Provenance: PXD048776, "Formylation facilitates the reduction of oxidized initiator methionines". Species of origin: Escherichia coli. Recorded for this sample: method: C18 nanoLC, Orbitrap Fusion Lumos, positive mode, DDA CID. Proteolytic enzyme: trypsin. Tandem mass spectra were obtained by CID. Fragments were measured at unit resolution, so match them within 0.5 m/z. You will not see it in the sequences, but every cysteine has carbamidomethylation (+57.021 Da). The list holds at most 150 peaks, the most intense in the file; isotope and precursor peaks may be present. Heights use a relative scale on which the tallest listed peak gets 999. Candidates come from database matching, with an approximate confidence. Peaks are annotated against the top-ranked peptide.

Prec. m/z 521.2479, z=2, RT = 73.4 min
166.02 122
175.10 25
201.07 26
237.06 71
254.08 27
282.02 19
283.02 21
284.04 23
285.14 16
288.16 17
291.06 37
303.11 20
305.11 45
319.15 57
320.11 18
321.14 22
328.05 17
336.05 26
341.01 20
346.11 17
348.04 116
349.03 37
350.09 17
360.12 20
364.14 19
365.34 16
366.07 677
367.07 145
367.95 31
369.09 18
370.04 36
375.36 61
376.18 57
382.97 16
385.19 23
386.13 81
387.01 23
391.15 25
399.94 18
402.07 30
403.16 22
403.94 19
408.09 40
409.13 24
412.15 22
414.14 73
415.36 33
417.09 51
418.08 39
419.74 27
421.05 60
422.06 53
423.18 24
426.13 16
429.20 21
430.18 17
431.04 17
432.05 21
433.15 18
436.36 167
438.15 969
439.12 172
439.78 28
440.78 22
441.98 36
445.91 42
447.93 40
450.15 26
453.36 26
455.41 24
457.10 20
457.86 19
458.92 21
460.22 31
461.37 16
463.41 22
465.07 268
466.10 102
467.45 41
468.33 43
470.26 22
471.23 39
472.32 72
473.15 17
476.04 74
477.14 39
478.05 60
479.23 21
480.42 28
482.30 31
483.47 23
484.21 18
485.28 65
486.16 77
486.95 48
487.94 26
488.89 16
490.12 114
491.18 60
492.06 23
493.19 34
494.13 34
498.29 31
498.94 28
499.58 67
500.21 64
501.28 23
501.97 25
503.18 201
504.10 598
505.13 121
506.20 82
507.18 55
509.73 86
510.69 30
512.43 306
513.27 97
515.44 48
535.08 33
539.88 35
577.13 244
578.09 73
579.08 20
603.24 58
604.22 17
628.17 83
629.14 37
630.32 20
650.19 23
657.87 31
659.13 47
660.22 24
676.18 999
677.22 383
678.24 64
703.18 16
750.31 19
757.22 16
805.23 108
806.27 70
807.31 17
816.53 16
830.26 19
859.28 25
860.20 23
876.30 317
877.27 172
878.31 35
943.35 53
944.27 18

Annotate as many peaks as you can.
y1 at 166.02; y2 at 237.06; y3-H2O at 348.04; y3 at 366.07; y3 isotope at 367.07; a4 at 386.13; b4 at 414.14; y4 at 465.07; y4 isotope at 466.10; parent-H2O^2 at 512.43; b5 at 577.13; b5 isotope at 578.09; y5 at 628.17; y5 isotope at 629.14; b6 at 676.18; b6 isotope at 677.22; b7 at 805.23; b7 isotope at 806.27; b8-NH3 at 859.28; b8 at 876.30; b8 isotope at 877.27

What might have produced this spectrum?
1) VNAEYVEAF - high

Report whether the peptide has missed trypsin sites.
Zero.

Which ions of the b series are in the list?
b4, b5, b6, b7 and b8.